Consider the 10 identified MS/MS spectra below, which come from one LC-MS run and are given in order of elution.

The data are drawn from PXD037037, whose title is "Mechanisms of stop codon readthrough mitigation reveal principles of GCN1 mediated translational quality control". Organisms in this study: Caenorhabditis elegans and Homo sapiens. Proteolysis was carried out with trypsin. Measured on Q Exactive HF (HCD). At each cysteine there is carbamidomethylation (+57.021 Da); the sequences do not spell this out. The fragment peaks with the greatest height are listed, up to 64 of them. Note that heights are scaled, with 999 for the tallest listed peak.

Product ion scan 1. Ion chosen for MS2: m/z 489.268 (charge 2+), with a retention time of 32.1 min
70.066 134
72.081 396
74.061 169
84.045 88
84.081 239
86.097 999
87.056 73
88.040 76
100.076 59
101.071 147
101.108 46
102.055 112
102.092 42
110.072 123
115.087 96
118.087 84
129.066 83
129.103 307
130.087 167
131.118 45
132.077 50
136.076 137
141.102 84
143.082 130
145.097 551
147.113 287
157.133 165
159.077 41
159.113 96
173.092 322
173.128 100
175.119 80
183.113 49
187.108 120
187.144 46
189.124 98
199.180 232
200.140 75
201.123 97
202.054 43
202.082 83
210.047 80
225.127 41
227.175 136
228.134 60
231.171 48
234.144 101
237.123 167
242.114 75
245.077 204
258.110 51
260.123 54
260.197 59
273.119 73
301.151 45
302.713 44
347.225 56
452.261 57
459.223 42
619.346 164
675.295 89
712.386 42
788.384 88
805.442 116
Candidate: TASVSNALSK, 0.99
What each peak is:
70.066 134 none
72.081 396 Imm-V
74.061 169 a1
84.045 88 none
84.081 239 Imm-K-NH3
86.097 999 Imm-L/I
87.056 73 Imm-N
88.040 76 none
100.076 59 none
101.071 147 none
101.108 46 Imm-K
102.055 112 none
102.092 42 none
110.072 123 none
115.087 96 none
118.087 84 none
129.066 83 none
129.103 307 y1-H2O
130.087 167 y1-NH3
131.118 45 none
132.077 50 none
136.076 137 none
141.102 84 none
143.082 130 none
145.097 551 a2
147.113 287 y1
157.133 165 none
159.077 41 int(AS)
159.113 96 int(SV-CO)
173.092 322 b2
173.128 100 int(LS-CO)
175.119 80 none
183.113 49 int(LS-H2O)
187.108 120 int(SV)
187.144 46 none
189.124 98 none
199.180 232 none
200.140 75 none
201.123 97 int(LS)
202.054 43 none
202.082 83 int(SN)
210.047 80 none
225.127 41 none
227.175 136 none
228.134 60 none
231.171 48 none
234.144 101 y2
237.123 167 none
242.114 75 b3-H2O
245.077 204 none
258.110 51 none
260.123 54 b3
260.197 59 none
273.119 73 int(SNA)
301.151 45 int(VSN)
302.713 44 none
347.225 56 y3
452.261 57 none
459.223 42 none
619.346 164 y6
675.295 89 none
712.386 42 none
788.384 88 none
805.442 116 y8

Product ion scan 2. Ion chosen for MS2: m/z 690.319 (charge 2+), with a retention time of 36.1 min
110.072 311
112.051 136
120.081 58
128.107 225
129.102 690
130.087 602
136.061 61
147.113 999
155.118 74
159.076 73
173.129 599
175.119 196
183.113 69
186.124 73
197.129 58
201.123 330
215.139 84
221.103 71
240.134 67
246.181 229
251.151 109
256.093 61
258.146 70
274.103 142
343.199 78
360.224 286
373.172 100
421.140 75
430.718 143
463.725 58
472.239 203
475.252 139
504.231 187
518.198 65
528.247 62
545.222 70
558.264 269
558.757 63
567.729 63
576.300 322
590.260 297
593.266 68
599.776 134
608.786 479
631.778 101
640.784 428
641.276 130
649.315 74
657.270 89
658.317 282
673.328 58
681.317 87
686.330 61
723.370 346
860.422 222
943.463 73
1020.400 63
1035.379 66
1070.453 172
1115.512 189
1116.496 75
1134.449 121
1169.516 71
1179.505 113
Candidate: VTGDM[+15.9949]HFTDNVK, 0.99
What each peak is:
110.072 311 Imm-H
112.051 136 none
120.081 58 Imm-F
128.107 225 none
129.102 690 y1-H2O
130.087 602 y1-NH3
136.061 61 none
147.113 999 y1
155.118 74 none
159.076 73 int(TG)
173.129 599 a2
175.119 196 none
183.113 69 b2-H2O
186.124 73 none
197.129 58 none
201.123 330 b2
215.139 84 none
221.103 71 none
240.134 67 b3-H2O
246.181 229 y2
251.151 109 none
256.093 61 int(TGD-H2O)
258.146 70 b3
274.103 142 int(TGD)
343.199 78 y3-NH3
360.224 286 y3
373.172 100 b4
421.140 75 int(TGDM[+15.9949])
430.718 143 y7²⁺
463.725 58 none
472.239 203 y8-CH4SO²⁺
475.252 139 y4
504.231 187 y8²⁺
518.198 65 none
528.247 62 none
545.222 70 none
558.264 269 y10-CH4SO²⁺
558.757 63 none
567.729 63 b10²⁺
576.300 322 y5
590.260 297 y10²⁺
593.266 68 b6-CH4SO
599.776 134 none
608.786 479 y11-CH4SO²⁺
631.778 101 y11-H2O²⁺
640.784 428 y11²⁺
641.276 130 none
649.315 74 none
657.270 89 b6
658.317 282 prec-CH4SO²⁺
673.328 58 none
681.317 87 prec-H2O²⁺
686.330 61 none
723.370 346 y6
860.422 222 y7
943.463 73 y8-CH4SO
1020.400 63 b9
1035.379 66 none
1070.453 172 b10-CH4SO
1115.512 189 y10-CH4SO
1116.496 75 none
1134.449 121 b10
1169.516 71 b11-CH4SO
1179.505 113 y10

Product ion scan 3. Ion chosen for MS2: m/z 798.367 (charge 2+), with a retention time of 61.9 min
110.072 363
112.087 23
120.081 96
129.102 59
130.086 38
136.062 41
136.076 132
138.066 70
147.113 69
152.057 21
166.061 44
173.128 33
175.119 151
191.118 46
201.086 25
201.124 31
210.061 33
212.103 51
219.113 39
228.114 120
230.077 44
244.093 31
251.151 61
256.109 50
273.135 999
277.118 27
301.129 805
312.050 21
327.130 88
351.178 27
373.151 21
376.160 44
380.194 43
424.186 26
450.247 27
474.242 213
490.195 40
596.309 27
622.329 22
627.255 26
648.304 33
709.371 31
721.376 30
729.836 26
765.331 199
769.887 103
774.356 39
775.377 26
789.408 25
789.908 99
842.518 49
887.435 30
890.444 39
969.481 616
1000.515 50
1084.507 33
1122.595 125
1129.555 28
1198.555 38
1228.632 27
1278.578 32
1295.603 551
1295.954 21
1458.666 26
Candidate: HYPNDPYSAYNVR, 0.99
What each peak is:
110.072 363 Imm-H
112.087 23 Imm-R-NH3
120.081 96 none
129.102 59 none
130.086 38 none
136.062 41 none
136.076 132 Imm-Y
138.066 70 none
147.113 69 none
152.057 21 none
166.061 44 none
173.128 33 none
175.119 151 y1
191.118 46 none
201.086 25 none
201.124 31 none
210.061 33 none
212.103 51 int(PN)
219.113 39 none
228.114 120 none
230.077 44 int(ND)
244.093 31 none
251.151 61 none
256.109 50 none
273.135 999 a2
277.118 27 none
301.129 805 b2
312.050 21 none
327.130 88 int(PND)
351.178 27 none
373.151 21 none
376.160 44 none
380.194 43 none
424.186 26 int(PNDP)
450.247 27 none
474.242 213 none
490.195 40 int(YPND)
596.309 27 none
622.329 22 y5
627.255 26 b5
648.304 33 y11²⁺
709.371 31 y6
721.376 30 none
729.836 26 y12²⁺
765.331 199 none
769.887 103 none
774.356 39 none
775.377 26 none
789.408 25 none
789.908 99 none
842.518 49 none
887.435 30 none
890.444 39 none
969.481 616 y8
1000.515 50 none
1084.507 33 y9
1122.595 125 none
1129.555 28 none
1198.555 38 y10
1228.632 27 none
1278.578 32 y11-NH3
1295.603 551 y11
1295.954 21 none
1458.666 26 y12

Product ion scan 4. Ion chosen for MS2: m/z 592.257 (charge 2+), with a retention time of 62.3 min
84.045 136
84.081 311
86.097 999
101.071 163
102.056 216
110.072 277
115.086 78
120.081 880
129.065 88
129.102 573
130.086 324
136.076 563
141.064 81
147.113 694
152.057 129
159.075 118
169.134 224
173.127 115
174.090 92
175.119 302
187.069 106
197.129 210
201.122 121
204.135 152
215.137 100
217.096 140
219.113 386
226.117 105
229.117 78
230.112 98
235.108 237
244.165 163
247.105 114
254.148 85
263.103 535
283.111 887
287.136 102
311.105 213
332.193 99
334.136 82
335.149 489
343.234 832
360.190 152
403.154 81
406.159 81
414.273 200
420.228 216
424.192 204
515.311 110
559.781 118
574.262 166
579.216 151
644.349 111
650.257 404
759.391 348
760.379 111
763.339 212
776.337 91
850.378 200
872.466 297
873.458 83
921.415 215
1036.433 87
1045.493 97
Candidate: FDASLAEDCR, 0.99
What each peak is:
84.045 136 Imm-E-H2O
84.081 311 none
86.097 999 Imm-L/I
101.071 163 none
102.056 216 Imm-E
110.072 277 none
115.086 78 none
120.081 880 Imm-F
129.065 88 none
129.102 573 none
130.086 324 none
136.076 563 none
141.064 81 none
147.113 694 none
152.057 129 none
159.075 118 none
169.134 224 none
173.127 115 none
174.090 92 none
175.119 302 y1
187.069 106 none
197.129 210 none
201.122 121 none
204.135 152 none
215.137 100 none
217.096 140 none
219.113 386 none
226.117 105 none
229.117 78 none
230.112 98 none
235.108 237 a2
244.165 163 none
247.105 114 none
254.148 85 none
263.103 535 b2
283.111 887 none
287.136 102 none
311.105 213 none
332.193 99 none
334.136 82 b3
335.149 489 y2
343.234 832 none
360.190 152 none
403.154 81 none
406.159 81 none
414.273 200 none
420.228 216 none
424.192 204 none
515.311 110 none
559.781 118 none
574.262 166 none
579.216 151 y4
644.349 111 none
650.257 404 y5
759.391 348 none
760.379 111 none
763.339 212 y6
776.337 91 none
850.378 200 y7
872.466 297 none
873.458 83 none
921.415 215 y8
1036.433 87 y9
1045.493 97 none
Apparently also in the isolation window: M[+15.9949]YLDETAPVK [z=2] - y1 147.113, b2 311.105, y3 343.234, y4 414.273, b3 424.192, y7 759.391, y8 872.466

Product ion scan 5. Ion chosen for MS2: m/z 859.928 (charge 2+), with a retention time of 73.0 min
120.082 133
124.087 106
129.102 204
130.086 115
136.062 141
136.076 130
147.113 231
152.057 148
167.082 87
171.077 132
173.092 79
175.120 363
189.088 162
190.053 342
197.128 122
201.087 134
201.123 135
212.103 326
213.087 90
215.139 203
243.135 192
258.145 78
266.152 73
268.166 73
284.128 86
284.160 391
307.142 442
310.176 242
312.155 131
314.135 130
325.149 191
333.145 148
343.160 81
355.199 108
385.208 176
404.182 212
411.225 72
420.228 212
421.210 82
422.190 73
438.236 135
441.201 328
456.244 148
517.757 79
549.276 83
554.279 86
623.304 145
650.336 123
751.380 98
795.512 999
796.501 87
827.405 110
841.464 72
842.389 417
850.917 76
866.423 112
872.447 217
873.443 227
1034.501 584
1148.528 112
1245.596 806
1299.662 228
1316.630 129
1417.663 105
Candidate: TSLTAPNPADTSDVTTK, 0.99
What each peak is:
120.082 133 none
124.087 106 none
129.102 204 y1-H2O
130.086 115 y1-NH3
136.062 141 none
136.076 130 none
147.113 231 y1
152.057 148 none
167.082 87 none
171.077 132 b2-H2O
173.092 79 none
175.120 363 none
189.088 162 b2
190.053 342 none
197.128 122 none
201.087 134 none
201.123 135 none
212.103 326 none
213.087 90 none
215.139 203 none
243.135 192 none
258.145 78 none
266.152 73 none
268.166 73 none
284.128 86 none
284.160 391 b3-H2O
307.142 442 none
310.176 242 none
312.155 131 none
314.135 130 none
325.149 191 none
333.145 148 none
343.160 81 none
355.199 108 none
385.208 176 b4-H2O
404.182 212 none
411.225 72 none
420.228 212 none
421.210 82 none
422.190 73 none
438.236 135 none
441.201 328 none
456.244 148 b5-H2O
517.757 79 y10²⁺
549.276 83 none
554.279 86 none
623.304 145 y12²⁺
650.336 123 y6
751.380 98 y7
795.512 999 none
796.501 87 none
827.405 110 none
841.464 72 none
842.389 417 none
850.917 76 prec-H2O²⁺
866.423 112 y8
872.447 217 none
873.443 227 none
1034.501 584 y10
1148.528 112 y11
1245.596 806 y12
1299.662 228 none
1316.630 129 y13
1417.663 105 y14

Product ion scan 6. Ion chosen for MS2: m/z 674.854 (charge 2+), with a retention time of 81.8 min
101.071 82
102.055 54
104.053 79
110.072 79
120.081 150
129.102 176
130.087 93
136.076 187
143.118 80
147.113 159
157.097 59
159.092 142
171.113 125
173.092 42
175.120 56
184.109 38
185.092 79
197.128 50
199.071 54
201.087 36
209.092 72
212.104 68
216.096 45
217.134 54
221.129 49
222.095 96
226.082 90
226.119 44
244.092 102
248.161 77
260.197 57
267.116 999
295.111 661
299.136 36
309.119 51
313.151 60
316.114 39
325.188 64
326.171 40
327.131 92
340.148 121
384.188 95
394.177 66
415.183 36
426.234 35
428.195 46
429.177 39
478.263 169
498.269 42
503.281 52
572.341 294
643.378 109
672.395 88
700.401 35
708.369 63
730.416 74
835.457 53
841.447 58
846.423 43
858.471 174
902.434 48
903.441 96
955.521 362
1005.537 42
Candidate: VAEDVYPVEVTK, 0.90
What each peak is:
101.071 82 none
102.055 54 Imm-E
104.053 79 none
110.072 79 none
120.081 150 none
129.102 176 y1-H2O
130.087 93 y1-NH3
136.076 187 Imm-Y
143.118 80 a2
147.113 159 y1
157.097 59 none
159.092 142 none
171.113 125 b2
173.092 42 none
175.120 56 none
184.109 38 none
185.092 79 none
197.128 50 none
199.071 54 none
201.087 36 none
209.092 72 none
212.104 68 none
216.096 45 none
217.134 54 none
221.129 49 none
222.095 96 none
226.082 90 none
226.119 44 none
244.092 102 none
248.161 77 y2
260.197 57 none
267.116 999 none
295.111 661 none
299.136 36 none
309.119 51 none
313.151 60 none
316.114 39 none
325.188 64 none
326.171 40 none
327.131 92 none
340.148 121 none
384.188 95 none
394.177 66 none
415.183 36 b4
426.234 35 none
428.195 46 none
429.177 39 none
478.263 169 none
498.269 42 none
503.281 52 none
572.341 294 none
643.378 109 none
672.395 88 y6
700.401 35 none
708.369 63 none
730.416 74 none
835.457 53 y7
841.447 58 none
846.423 43 none
858.471 174 none
902.434 48 none
903.441 96 none
955.521 362 none
1005.537 42 none

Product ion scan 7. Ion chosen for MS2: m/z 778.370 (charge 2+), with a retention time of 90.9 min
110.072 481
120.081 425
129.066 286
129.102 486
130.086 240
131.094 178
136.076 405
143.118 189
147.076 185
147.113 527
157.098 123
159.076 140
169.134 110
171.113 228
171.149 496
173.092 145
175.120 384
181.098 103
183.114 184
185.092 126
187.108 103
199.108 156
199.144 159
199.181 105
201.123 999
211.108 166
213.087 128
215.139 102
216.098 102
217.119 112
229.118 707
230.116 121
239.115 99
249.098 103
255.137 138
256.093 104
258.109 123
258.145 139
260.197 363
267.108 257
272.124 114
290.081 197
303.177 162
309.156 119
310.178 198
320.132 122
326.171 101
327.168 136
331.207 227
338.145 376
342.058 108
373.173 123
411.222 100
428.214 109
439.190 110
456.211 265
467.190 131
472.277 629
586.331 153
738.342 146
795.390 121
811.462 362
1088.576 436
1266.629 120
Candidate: ECPTQEPEIPDIK, 0.90
What each peak is:
110.072 481 none
120.081 425 none
129.066 286 none
129.102 486 y1-H2O
130.086 240 y1-NH3
131.094 178 none
136.076 405 none
143.118 189 none
147.076 185 none
147.113 527 y1
157.098 123 none
159.076 140 none
169.134 110 none
171.113 228 none
171.149 496 none
173.092 145 none
175.120 384 none
181.098 103 none
183.114 184 none
185.092 126 none
187.108 103 none
199.108 156 none
199.144 159 none
199.181 105 none
201.123 999 none
211.108 166 none
213.087 128 none
215.139 102 none
216.098 102 none
217.119 112 none
229.118 707 none
230.116 121 none
239.115 99 none
249.098 103 none
255.137 138 none
256.093 104 none
258.109 123 none
258.145 139 none
260.197 363 y2
267.108 257 none
272.124 114 none
290.081 197 b2
303.177 162 none
309.156 119 none
310.178 198 none
320.132 122 none
326.171 101 none
327.168 136 none
331.207 227 none
338.145 376 none
342.058 108 none
373.173 123 none
411.222 100 none
428.214 109 none
439.190 110 none
456.211 265 none
467.190 131 none
472.277 629 y4
586.331 153 none
738.342 146 none
795.390 121 none
811.462 362 y7
1088.576 436 none
1266.629 120 none

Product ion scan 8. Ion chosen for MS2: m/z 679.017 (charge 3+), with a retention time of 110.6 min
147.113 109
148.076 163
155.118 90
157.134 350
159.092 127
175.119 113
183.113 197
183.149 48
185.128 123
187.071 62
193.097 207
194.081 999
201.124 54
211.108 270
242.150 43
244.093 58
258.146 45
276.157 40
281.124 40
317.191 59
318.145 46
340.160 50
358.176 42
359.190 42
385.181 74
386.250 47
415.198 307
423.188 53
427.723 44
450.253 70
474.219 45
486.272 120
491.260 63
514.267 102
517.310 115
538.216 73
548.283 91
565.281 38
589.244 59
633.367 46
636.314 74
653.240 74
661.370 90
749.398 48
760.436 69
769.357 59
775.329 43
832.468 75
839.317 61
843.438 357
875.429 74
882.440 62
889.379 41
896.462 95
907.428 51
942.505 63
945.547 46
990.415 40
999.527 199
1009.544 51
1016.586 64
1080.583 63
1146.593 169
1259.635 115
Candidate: AIGEQNENVAIFLADM[+15.9949]RK, 0.99
What each peak is:
147.113 109 y1
148.076 163 none
155.118 90 none
157.134 350 a2
159.092 127 none
175.119 113 none
183.113 197 none
183.149 48 none
185.128 123 b2
187.071 62 none
193.097 207 none
194.081 999 none
201.124 54 none
211.108 270 none
242.150 43 b3
244.093 58 none
258.146 45 none
276.157 40 none
281.124 40 none
317.191 59 none
318.145 46 none
340.160 50 none
358.176 42 none
359.190 42 none
385.181 74 none
386.250 47 y3-CH4SO
415.198 307 none
423.188 53 none
427.723 44 none
450.253 70 y3
474.219 45 none
486.272 120 none
491.260 63 none
514.267 102 none
517.310 115 none
538.216 73 none
548.283 91 none
565.281 38 y4
589.244 59 none
633.367 46 none
636.314 74 y5
653.240 74 none
661.370 90 none
749.398 48 y6
760.436 69 none
769.357 59 none
775.329 43 none
832.468 75 y7-CH4SO
839.317 61 none
843.438 357 none
875.429 74 none
882.440 62 none
889.379 41 none
896.462 95 y7
907.428 51 none
942.505 63 none
945.547 46 y8-CH4SO
990.415 40 none
999.527 199 none
1009.544 51 y8
1016.586 64 y9-CH4SO
1080.583 63 y9
1146.593 169 none
1259.635 115 none

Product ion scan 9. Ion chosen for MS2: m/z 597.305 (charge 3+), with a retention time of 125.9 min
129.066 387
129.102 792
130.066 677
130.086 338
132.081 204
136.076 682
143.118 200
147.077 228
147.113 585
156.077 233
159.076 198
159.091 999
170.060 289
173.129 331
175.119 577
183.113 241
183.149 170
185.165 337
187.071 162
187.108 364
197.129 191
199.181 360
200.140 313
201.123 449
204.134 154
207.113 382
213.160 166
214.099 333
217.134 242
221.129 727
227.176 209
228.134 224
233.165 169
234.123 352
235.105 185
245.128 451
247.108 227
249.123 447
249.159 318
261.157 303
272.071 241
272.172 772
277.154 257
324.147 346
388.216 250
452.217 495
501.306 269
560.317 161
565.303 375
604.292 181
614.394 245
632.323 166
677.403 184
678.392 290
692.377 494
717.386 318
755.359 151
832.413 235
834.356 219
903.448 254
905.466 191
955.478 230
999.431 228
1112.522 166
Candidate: WHPNESTFLLLGTM[+15.9949]K, 0.90
What each peak is:
129.066 387 none
129.102 792 y1-H2O
130.066 677 none
130.086 338 y1-NH3
132.081 204 none
136.076 682 none
143.118 200 none
147.077 228 none
147.113 585 y1
156.077 233 none
159.076 198 none
159.091 999 Imm-W
170.060 289 none
173.129 331 none
175.119 577 none
183.113 241 none
183.149 170 none
185.165 337 none
187.071 162 none
187.108 364 none
197.129 191 none
199.181 360 none
200.140 313 none
201.123 449 none
204.134 154 none
207.113 382 none
213.160 166 none
214.099 333 none
217.134 242 none
221.129 727 none
227.176 209 none
228.134 224 none
233.165 169 none
234.123 352 none
235.105 185 none
245.128 451 none
247.108 227 none
249.123 447 none
249.159 318 none
261.157 303 none
272.071 241 none
272.172 772 none
277.154 257 none
324.147 346 b2
388.216 250 none
452.217 495 y4
501.306 269 y5-CH4SO
560.317 161 none
565.303 375 y5
604.292 181 b10-H2O²⁺
614.394 245 none
632.323 166 none
677.403 184 none
678.392 290 y6
692.377 494 none
717.386 318 none
755.359 151 none
832.413 235 none
834.356 219 b7-H2O
903.448 254 none
905.466 191 none
955.478 230 none
999.431 228 b8
1112.522 166 b9

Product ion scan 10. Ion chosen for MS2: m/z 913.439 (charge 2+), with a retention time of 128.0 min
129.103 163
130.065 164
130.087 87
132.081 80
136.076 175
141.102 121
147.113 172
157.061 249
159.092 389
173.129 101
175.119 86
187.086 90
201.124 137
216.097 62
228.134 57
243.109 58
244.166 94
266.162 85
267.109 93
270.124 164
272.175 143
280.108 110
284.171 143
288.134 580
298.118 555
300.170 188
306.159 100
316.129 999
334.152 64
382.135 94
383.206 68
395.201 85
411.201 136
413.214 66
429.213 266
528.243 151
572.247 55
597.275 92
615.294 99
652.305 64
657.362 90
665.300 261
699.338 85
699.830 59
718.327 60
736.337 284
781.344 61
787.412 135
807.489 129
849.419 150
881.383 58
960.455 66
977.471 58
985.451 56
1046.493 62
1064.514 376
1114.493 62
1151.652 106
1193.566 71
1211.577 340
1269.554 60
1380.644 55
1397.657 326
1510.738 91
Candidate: EWIWFSQIAHDEHK, 0.99
What each peak is:
129.103 163 y1-H2O
130.065 164 none
130.087 87 y1-NH3
132.081 80 none
136.076 175 none
141.102 121 none
147.113 172 y1
157.061 249 none
159.092 389 Imm-W
173.129 101 none
175.119 86 none
187.086 90 none
201.124 137 none
216.097 62 int(SQ)
228.134 57 none
243.109 58 none
244.166 94 none
266.162 85 y2-H2O
267.109 93 int(EH)
270.124 164 none
272.175 143 int(WI-CO)
280.108 110 none
284.171 143 y2
288.134 580 a2
298.118 555 b2-H2O
300.170 188 int(WI)
306.159 100 int(WF-CO)
316.129 999 b2
334.152 64 int(WF)
382.135 94 int(HDE)
383.206 68 none
395.201 85 y3-H2O
411.201 136 b3-H2O
413.214 66 y3
429.213 266 b3
528.243 151 y4
572.247 55 none
597.275 92 b4-H2O
615.294 99 b4
652.305 64 none
657.362 90 none
665.300 261 y5
699.338 85 y11²⁺
699.830 59 none
718.327 60 y6-H2O
736.337 284 y6
781.344 61 none
787.412 135 none
807.489 129 none
849.419 150 y7
881.383 58 none
960.455 66 y8-NH3
977.471 58 y8
985.451 56 none
1046.493 62 y9-H2O
1064.514 376 y9
1114.493 62 none
1151.652 106 none
1193.566 71 y10-H2O
1211.577 340 y10
1269.554 60 none
1380.644 55 y11-NH3
1397.657 326 y11
1510.738 91 y12